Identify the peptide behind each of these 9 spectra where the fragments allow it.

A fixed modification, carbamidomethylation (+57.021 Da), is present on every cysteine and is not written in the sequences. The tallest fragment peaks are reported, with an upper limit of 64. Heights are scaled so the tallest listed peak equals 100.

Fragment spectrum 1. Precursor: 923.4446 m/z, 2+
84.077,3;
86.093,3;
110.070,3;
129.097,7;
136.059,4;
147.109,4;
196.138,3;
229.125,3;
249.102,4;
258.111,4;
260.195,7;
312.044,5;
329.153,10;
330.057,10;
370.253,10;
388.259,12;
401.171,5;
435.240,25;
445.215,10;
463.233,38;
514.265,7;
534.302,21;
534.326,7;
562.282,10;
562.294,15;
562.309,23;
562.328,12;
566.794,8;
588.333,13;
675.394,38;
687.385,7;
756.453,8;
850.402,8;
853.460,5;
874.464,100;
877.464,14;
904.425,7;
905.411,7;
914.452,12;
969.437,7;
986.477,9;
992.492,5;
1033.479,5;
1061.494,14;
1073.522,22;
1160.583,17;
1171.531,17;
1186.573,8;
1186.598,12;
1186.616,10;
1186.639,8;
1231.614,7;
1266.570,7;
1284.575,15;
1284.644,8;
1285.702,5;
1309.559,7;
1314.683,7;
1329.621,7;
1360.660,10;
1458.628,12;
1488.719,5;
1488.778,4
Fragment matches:
110.07	imm. H
258.11	internal EQ
260.20	y2
388.26	y3
435.24	a4
445.22	b4-H2O
463.23	b4
562.29	b5
588.33	y5
675.39	b6
850.40	b15++
874.46	prec-H3PO4++
914.45	prec-H2O++
969.44	y8
986.48	y9-H3PO4
992.49	b9
1061.49	b10-H3PO4
1073.52	y10-H3PO4
1160.58	b11-H3PO4
1186.60	y11-H3PO4
1231.61	b12-H3PO4
1266.57	y11-H2O
1284.58	y11
1360.66	b13-H3PO4
1458.63	b13
1488.72	b14-H3PO4
Sequence: (-17.03)-QLTHVLSDDS(+79.97)VAEQLK, fairly high
Molecular formula: C76H125N20O31P | Neutral mass: 1844.875 Da | Order not shown by the fragments: Q1-H4, S7-D8, S10-V11, A12-E13

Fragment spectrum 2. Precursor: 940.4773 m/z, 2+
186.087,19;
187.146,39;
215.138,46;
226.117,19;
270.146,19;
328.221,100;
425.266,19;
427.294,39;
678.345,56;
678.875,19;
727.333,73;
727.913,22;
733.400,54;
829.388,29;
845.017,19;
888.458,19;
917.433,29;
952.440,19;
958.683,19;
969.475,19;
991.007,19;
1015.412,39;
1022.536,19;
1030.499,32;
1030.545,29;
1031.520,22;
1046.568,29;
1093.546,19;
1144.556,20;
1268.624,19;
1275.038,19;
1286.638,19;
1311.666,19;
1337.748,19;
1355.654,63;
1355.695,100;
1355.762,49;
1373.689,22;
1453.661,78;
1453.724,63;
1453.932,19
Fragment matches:
187.15	a2
215.14	b2
328.22	b3
427.29	b4
678.35	y12-H3PO4++
727.33	y12++
917.43	y8-H3PO4
1015.41	y8
1355.70	y12-H3PO4
1453.66	y12
Sequence: TILVPIDISDSELT(+79.97)QR, low; or TILVPIDISDS(+79.97)ELTQR, very low; or TILVPIDIS(+79.97)DSELTQR, very low
Positional isomers that this scan does not fully resolve.
Neutral mass: 1878.940 Da

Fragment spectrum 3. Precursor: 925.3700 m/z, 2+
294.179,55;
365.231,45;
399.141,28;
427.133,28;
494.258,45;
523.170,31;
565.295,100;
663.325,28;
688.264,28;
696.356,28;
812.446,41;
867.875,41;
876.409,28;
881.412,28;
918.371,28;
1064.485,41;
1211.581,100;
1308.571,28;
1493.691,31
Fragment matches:
294.18	y2
494.26	y4
523.17	b5-H2O
565.30	y5
688.26	b6
881.41	y8
1064.49	y10-H3PO4
Sequence: (-17.03)-QEDANFS(+79.97)NNAMAEAFK, fairly high
Molecular formula: C75H109N20O31PS | Neutral mass: 1848.725 Da | Order not shown by the fragments: Q1-F6, S7-N8, N9-M11, E13-A14, F15-K16

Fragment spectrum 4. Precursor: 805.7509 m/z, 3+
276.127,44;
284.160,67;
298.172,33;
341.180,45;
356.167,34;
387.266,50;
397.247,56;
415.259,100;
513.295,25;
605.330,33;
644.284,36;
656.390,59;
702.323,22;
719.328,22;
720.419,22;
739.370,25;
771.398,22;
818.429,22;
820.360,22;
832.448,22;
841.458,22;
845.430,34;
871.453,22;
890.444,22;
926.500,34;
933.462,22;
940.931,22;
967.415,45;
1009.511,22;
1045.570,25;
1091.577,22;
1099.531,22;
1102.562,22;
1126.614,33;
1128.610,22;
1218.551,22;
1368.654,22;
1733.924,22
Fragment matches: nothing assigned
Sequence: no confident match
Neutral mass: 2414.231 Da

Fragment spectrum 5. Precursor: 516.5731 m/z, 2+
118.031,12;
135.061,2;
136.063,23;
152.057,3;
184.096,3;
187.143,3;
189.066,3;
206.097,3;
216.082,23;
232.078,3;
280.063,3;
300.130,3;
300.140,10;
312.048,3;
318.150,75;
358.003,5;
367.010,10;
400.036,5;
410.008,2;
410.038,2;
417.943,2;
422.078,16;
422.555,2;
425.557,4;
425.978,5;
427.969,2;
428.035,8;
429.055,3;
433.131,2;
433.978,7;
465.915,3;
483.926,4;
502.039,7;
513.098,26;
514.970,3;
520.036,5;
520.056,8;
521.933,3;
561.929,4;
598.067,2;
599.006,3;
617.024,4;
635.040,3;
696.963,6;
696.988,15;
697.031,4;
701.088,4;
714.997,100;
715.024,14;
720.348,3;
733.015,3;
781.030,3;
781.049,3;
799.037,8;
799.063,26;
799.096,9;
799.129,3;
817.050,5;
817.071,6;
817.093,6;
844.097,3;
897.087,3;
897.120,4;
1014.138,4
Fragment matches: nothing assigned
Sequence: no reliable match
Neutral mass: 1031.132 Da

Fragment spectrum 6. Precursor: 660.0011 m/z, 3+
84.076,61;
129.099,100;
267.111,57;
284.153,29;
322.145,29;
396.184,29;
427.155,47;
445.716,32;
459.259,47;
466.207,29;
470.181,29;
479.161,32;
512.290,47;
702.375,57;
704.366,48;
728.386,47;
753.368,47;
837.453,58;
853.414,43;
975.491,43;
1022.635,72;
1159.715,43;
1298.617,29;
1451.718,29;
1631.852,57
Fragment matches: nothing assigned
Sequence: unidentified
Neutral mass: 1976.981 Da

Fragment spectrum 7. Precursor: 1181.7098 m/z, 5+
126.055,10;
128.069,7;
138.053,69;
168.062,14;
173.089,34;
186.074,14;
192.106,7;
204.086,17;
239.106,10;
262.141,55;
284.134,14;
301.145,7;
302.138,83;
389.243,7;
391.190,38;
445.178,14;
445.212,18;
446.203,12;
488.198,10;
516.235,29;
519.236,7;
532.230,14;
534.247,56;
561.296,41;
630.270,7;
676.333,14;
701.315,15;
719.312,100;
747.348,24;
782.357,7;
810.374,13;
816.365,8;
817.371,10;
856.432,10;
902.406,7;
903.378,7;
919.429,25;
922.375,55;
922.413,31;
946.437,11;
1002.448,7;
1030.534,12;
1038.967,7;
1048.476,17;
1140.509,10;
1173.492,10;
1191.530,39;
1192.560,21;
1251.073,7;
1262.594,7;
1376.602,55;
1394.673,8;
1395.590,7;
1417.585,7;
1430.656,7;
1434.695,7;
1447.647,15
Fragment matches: nothing assigned
Sequence: unassigned
Neutral mass: 5903.513 Da

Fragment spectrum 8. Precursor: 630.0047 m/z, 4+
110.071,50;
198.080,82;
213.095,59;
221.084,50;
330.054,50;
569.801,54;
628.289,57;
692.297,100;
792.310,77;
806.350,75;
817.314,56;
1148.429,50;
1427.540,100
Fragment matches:
110.07	imm. H
692.30	y6
806.35	y7
1427.54	b13
Sequence: WGHAGSDSTHM(+15.99)EDFHNPDGTM(+15.99)R, low
Neutral mass: 2515.990 Da

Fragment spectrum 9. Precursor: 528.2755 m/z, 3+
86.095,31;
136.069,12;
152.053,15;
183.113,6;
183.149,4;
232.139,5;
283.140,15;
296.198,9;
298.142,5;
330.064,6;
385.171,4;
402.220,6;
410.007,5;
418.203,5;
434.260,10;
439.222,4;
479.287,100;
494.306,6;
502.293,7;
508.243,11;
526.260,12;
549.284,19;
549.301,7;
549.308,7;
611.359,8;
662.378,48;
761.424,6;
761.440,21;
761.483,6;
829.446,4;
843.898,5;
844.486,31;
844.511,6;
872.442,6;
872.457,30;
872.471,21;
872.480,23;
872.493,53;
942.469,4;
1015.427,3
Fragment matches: nothing assigned
Sequence: unidentified
Neutral mass: 1581.805 Da

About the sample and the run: Sample organism: Escherichia coli. Proteins were subjected to digestion with trypsin. Instrument of acquisition: TripleTOF 5600.